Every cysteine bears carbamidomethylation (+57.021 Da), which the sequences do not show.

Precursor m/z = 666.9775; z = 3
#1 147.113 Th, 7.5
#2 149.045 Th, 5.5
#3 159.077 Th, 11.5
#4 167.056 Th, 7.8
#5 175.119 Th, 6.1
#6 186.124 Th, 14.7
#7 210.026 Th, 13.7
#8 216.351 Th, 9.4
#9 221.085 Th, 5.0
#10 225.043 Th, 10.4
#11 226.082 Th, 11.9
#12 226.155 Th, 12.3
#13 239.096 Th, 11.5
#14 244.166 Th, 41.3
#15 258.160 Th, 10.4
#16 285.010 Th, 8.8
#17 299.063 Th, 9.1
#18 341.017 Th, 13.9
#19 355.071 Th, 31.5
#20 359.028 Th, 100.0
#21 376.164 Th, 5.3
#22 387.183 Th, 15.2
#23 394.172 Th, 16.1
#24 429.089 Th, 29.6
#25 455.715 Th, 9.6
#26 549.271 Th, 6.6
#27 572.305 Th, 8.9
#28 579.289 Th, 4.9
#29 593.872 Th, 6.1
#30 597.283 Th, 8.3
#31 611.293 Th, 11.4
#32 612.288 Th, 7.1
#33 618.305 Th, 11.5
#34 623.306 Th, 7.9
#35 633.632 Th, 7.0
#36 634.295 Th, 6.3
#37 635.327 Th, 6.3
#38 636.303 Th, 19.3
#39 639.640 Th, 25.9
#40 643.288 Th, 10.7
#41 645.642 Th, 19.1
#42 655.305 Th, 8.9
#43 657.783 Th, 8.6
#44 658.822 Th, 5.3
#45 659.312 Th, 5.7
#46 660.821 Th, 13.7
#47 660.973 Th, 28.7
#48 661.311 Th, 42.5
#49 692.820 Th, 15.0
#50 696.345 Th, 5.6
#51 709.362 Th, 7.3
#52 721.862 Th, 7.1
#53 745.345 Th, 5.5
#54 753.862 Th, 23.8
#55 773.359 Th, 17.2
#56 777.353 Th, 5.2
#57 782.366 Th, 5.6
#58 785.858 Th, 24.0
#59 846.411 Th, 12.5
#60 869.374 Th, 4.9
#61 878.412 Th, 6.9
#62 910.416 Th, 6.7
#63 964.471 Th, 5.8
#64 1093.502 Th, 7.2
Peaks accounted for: 147.113: y1, 226.082: b2-H2O, 226.155: y2-H2O, 244.166: y2, 387.183: y7²⁺, 455.715: y8²⁺, 549.271: y5, 572.305: y6-CH4SO, 597.283: b5-H2O, 636.303: y6, 643.288: y11²⁺, 645.642: prec-CH4SO³⁺, 660.821: y12-CH4SO²⁺, 660.973: prec-H2O³⁺, 661.311: prec-NH3³⁺, 692.820: y12²⁺, 696.345: b6-H2O, 709.362: y7-CH4SO, 753.862: y13-CH4SO²⁺, 773.359: y7, 777.353: y13-NH3²⁺, 785.858: y13²⁺, 869.374: b15-H2O²⁺, 878.412: y15²⁺, 910.416: y8
Assignment: ENGKWVM[+15.9949]VEHHSSAM[+15.9949]PK - 99%
PTMs: oxidation on M7 and oxidation on M15; Intensity explained: 43%; Bonds covered: 10 of 16; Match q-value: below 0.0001; Measured neutral mass: 1997.911 Da; Residues the ladder does not order: E1-N2, G3-K4, M7-E9, S13-M15

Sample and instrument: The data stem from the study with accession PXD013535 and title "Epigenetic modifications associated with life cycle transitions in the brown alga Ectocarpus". The sample derives from Ectocarpus siliculosus. The digest was prepared with trypsin. Data were collected with HCD fragmentation on Q Exactive HF-X.